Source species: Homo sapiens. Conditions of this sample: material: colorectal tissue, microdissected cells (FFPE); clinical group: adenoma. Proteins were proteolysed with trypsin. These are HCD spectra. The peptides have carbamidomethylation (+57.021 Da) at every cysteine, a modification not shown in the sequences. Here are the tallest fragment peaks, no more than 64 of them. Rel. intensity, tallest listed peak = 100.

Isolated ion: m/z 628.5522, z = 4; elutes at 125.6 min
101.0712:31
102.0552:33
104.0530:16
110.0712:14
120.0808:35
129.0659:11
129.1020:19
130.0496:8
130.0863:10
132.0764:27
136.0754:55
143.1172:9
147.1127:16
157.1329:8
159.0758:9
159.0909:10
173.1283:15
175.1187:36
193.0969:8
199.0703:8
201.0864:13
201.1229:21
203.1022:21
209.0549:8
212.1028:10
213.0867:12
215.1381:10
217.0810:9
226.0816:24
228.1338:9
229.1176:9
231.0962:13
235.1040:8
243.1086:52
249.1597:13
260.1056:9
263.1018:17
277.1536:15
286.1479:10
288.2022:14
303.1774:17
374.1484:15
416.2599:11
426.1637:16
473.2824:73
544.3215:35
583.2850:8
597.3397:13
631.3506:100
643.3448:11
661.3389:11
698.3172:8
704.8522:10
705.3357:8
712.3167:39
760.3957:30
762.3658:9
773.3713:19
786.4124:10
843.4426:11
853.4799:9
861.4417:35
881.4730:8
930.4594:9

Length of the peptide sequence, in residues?
22 residues long.

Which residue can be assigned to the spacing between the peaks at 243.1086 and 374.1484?
The spacing comes out at 131.0398. That corresponds to methionine (M), residue mass 131.0405.

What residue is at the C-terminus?
Arginine, symbol R.

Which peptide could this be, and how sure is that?
* NQMQEQLDHLGEVQTESAGIQR	0.99

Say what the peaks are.
101.0712 → imm Q
102.0552 → imm E
104.0530 → imm M
110.0712 → imm H
129.0659 → internal AG
159.0758 → internal SA
175.1187 → y1
199.0703 → internal ES-H2O
201.1229 → internal LD-CO
203.1022 → internal TE-CO
213.0867 → internal TE-H2O
217.0810 → internal ES
226.0816 → b2-NH3
228.1338 → internal VQ
229.1176 → internal LD
231.0962 → internal TE
243.1086 → b2
260.1056 → internal QM
286.1479 → y2-NH3
303.1774 → y2
374.1484 → b3
416.2599 → y3
473.2824 → y4
544.3215 → y5
631.3506 → y6
712.3167 → b12(2+)
760.3957 → y7
861.4417 → y8

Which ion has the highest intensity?
Identity of m/z 631.3506: y6 - the last 6 residues (SAGIQR), charge 1+.